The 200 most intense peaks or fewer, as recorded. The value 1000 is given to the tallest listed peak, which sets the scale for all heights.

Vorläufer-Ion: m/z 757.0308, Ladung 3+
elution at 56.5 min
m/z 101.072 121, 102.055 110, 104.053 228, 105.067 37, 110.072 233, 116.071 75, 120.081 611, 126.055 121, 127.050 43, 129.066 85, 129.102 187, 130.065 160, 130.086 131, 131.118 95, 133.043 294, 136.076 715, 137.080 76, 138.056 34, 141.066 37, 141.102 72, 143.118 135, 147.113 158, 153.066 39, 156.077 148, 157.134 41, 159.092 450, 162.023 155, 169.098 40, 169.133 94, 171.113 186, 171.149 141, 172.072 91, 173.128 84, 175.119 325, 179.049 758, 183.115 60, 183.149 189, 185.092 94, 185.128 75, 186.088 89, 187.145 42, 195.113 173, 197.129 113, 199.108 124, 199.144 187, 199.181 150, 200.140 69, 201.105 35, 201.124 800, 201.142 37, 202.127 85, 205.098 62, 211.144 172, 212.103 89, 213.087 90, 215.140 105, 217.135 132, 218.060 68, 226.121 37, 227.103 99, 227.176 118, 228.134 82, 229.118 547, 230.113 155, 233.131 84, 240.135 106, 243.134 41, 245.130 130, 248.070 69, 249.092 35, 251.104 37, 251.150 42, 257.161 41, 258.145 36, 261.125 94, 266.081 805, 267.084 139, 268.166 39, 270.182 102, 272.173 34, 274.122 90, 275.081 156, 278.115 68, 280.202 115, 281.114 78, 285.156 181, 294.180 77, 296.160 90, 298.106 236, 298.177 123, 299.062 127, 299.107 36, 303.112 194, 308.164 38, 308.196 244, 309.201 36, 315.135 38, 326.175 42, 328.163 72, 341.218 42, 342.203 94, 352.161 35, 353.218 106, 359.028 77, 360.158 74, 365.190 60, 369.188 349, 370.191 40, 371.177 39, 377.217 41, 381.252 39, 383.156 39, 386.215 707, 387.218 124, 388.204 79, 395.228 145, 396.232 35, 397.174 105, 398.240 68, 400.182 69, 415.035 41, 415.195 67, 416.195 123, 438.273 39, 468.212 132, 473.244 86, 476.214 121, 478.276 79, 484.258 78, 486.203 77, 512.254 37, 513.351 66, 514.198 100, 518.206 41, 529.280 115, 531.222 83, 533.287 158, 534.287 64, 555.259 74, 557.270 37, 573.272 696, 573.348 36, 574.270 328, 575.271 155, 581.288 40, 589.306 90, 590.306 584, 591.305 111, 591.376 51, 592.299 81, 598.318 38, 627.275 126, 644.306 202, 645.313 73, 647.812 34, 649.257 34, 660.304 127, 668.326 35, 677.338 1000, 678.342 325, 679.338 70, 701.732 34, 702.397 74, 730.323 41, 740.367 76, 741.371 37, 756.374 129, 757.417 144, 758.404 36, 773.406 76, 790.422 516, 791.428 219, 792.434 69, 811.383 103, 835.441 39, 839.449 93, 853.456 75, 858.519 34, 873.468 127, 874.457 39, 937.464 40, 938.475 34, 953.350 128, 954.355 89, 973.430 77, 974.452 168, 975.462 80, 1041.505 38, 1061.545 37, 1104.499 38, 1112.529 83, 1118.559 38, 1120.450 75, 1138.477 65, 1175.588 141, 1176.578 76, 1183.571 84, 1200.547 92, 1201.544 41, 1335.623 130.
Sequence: DLMGNILLC[Carbamidomethyl]GGSTM[Oxidation]LSGFPNR
Probability correct: 0.90
Modified residues: carbamidomethylation on C9 and oxidation on M14
Monoisotopic mass: 2268.0701 Da
Mass error: +0.2 ppm
Protein's organism: Homo sapiens
Observed mass: 2268.071 Da
Matched peaks:
y6+: 677.34
a2+: 201.12
y3+: 386.22
imm. F: 120.08
y5+: 590.31
b2+: 229.12
y7+: 790.42
y3-NH3+: 369.19
y6+ 13C: 678.34
y1+: 175.12
imm. C(cam): 133.04
imm. M: 104.05
y7+ 13C: 791.43
b6+: 644.31
int MGN: 303.11
int GNI: 285.16
y4+: 533.29
int C[Carbamidomethyl]GG: 275.08
y12-CH4SO+: 1175.59
y6-NH3+: 660.30
y3+ 13C: 387.22
int LMGN: 416.20
y5+ 13C: 591.31
int LSG-H2O: 240.14
b5-NH3+: 514.20
a2+ 13C: 202.13
b5+: 531.22
b7-NH3+: 740.37
b8-NH3+: 853.46
b3+: 360.16
b6+ 13C: 645.31
y7+ 13C2: 792.43
int GNIL: 398.24
y4+ 13C: 534.29
int NIL: 341.22
y8+: 937.46
y3-NH3+ 13C: 370.19
y11-CH4SO+: 1118.56
y10-CH4SO+: 1061.55
b7-NH3+ 13C: 741.37
int LSG: 258.15
y8+ 13C: 938.48

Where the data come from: Sample from Homo sapiens. Conditions of this sample: material: ejaculated spermatozoa. The protease used was trypsin. Frag. method: HCD.